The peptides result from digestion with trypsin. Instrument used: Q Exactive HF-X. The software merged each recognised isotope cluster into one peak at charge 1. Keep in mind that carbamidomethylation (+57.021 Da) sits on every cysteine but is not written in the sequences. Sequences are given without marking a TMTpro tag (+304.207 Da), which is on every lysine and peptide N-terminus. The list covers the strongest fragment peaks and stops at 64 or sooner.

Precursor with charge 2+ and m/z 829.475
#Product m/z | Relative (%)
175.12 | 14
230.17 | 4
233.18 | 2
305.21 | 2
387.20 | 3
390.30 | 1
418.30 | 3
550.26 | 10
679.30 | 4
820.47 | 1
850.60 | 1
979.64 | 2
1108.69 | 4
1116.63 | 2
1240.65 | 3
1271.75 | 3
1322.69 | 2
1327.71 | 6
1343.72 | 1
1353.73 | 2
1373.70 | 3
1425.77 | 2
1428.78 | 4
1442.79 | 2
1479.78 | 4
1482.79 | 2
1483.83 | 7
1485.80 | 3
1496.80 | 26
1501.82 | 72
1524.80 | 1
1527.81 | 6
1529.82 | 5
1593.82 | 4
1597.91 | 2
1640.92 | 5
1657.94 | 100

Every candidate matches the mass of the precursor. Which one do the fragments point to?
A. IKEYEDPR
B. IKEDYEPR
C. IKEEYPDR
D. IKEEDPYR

The answer is C. How many b and y ions match? 9 for A, 7 for B, 11 for C and 9 for D.

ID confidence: 99%
Fragment assignments:
ion	m/z
y1	175.12
cleaved tag	305.21
y3	387.20
a1	390.30
b1	418.30
y4	550.26
y5	679.30
prec-H2O 2+	820.47
b2	850.60
b3	979.64
b4	1108.69
y7	1240.65
b5	1271.75
b7	1483.83
prec	1657.94